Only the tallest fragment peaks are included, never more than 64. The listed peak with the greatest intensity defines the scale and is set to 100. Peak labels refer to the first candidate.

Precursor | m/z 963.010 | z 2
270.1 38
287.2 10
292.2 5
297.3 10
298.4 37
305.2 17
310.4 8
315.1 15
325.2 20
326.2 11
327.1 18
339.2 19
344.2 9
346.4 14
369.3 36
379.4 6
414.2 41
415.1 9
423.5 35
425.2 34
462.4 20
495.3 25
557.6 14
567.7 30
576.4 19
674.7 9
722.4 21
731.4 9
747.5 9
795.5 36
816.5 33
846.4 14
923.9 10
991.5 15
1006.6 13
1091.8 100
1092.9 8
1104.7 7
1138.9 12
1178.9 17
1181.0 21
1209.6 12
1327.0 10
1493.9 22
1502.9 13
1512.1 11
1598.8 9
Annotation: 310.4 y2, 423.5 y3, 795.5 y7, 1091.8 y10, 1178.9 y11, 1512.1 y14, 315.1 b4, 414.2 b5, 747.5 b8, 1502.9 b16, 292.2 y2-H2O, 1493.9 y14-H2O, 297.3 b4-H2O, 495.3 b6-H2O, 816.5 b9-H2O, 1598.8 b17-NH3, 287.2 a4, 415.1 b5 13C, 1092.9 y10 13C
Candidate: SAGVVVSM(ox)SPAQLGTTIYK, probability 0.85
Modifications: oxidation on M8 | Chemical formula: C84H141N21O28S | Matched intensity: 46% | Bond coverage: 7 of 18 | Taxon: Mus musculus | Neutral mass: 1924.005 Da | Residues whose order the peaks leave open: S1-V4, V6-M8, P10-Q12, L13-T16, Y18-K19

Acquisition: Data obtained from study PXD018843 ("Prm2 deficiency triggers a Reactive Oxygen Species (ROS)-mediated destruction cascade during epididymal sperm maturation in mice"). The sample was prepared from Mus musculus. The study asks how loss of protamine 2 causes secondary sperm defects in mice. Epididymal sperm proteomes of Prm2-deficient, heterozygous and wild-type males were compared by label-free quantitative proteomics. Proteolysis was carried out with trypsin. Acquired on LTQ Orbitrap Elite with CID. Fragment tolerance: 0.5 m/z.